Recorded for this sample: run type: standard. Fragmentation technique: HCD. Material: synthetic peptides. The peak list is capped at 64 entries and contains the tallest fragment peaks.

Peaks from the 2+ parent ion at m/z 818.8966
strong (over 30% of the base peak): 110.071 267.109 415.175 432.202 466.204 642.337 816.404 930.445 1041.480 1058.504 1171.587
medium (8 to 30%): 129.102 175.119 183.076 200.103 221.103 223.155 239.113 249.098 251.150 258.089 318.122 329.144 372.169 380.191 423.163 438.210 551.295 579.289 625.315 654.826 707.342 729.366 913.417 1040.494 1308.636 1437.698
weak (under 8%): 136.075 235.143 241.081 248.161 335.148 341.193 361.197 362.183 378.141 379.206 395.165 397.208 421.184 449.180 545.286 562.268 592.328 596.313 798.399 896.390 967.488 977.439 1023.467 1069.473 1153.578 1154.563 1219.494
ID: AQEHLQNSSPLPC(cam)R (0.99)
Mods: carbamidomethylation on C13; Formula: C67H109N23O23S; Mass error: -0.1 ppm
Ions assigned: 110.071 is imm. H, 175.119 is y1+, 183.076 is b2-NH3+, 200.103 is b2+, 223.155 is internal HL-CO, 239.113 is internal EH-CO, 249.098 is internal EH-H2O, 251.150 is internal HL, 258.089 is internal PC(cam), 267.109 is internal EH, 318.122 is y2-NH3+, 329.144 is b3+, 335.148 is y2+, 362.183 is internal EHL-H2O, 379.206 is internal HLQ, 380.191 is internal EHL, 395.165 is internal QEH, 415.175 is y3-NH3+, 432.202 is y3+, 438.210 is a4+, 449.180 is b4-NH3+, 466.204 is b4+, 545.286 is y4+, 551.295 is a5+, 579.289 is b5+, 625.315 is y5-NH3+, 642.337 is y5+, 654.826 is y11++, 707.342 is b6+, 729.366 is y6+, 798.399 is y7-H2O+, 816.404 is y7+, 913.417 is y8-NH3+, 930.445 is y8+, 977.439 is b9-H2O+, 1040.494 is y9-H2O+, 1041.480 is y9-NH3+, 1058.504 is y9+, 1153.578 is y10-H2O+, 1154.563 is y10-NH3+, 1171.587 is y10+, 1308.636 is y11+, 1437.698 is y12+